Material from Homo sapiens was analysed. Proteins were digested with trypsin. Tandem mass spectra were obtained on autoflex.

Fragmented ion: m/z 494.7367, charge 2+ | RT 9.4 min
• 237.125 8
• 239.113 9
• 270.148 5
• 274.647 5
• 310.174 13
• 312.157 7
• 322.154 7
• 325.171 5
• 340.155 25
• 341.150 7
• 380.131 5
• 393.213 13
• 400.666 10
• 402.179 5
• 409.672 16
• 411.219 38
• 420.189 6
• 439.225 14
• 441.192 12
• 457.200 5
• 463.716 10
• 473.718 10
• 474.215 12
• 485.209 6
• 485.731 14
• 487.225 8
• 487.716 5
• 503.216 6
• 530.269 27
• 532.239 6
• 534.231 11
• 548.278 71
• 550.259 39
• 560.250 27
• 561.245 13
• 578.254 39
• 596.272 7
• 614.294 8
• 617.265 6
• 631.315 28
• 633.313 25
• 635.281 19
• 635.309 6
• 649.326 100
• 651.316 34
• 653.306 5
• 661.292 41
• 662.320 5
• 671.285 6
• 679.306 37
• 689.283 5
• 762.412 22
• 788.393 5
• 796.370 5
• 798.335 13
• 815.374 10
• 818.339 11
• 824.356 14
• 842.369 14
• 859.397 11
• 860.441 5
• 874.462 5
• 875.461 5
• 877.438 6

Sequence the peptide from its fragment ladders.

The neutral mass calculated from the precursor m/z 494.7367 and charge 2+ is 987.459 Da.

The y-ion series, read from the C-terminus, with a start of 19.018 (water plus a proton):
y2 310.174: +291.156 = a gap that fits K + Y (order open)
y3 411.219: +101.045 = T
y4 548.278: +137.059 = H
y5 649.326: +101.048 = T
y6 762.412: +113.086 = L/I
y7 877.438: +115.026 = D
Final y -> MH+: 111.03 = an open gap

The b series is read from the N-terminus and starts from a proton (1.007):
b? 340.155: +339.148 = an open gap
b? 441.192: +101.037 = T
b? 578.254: +137.062 = H
b? 679.306: +101.052 = T
b? 842.369: +163.063 = Y
MH+ less water exceeds the last b ion by 128.09, corresponding to K

Result: {111.03}DLTHTYK, incomplete where a mass is shown. Any L could be I.

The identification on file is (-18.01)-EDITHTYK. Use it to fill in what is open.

111.03 = (-18.01)-E (calculated 111.032)
Calculated mass 987.466 Da; observed 987.459 Da.

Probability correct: 0.90
Interpreted peaks: 239.113 internal TH | 274.647 y4^2+ | 310.174 y2 | 312.157 a3 | 325.171 y5^2+ | 340.155 b3 | 393.213 y3-18 | 411.219 y3 | 439.225 y7^2+ | 441.192 b4 | 485.731 precursor-18^2+ | 530.269 y4-18 | 548.278 y4 | 550.259 a5 | 560.250 b5-18 | 578.254 b5 | 631.315 y5-18 | 649.326 y5 | 661.292 b6-18 | 679.306 b6 | 762.412 y6 | 824.356 b7-18 | 842.369 b7 | 877.438 y7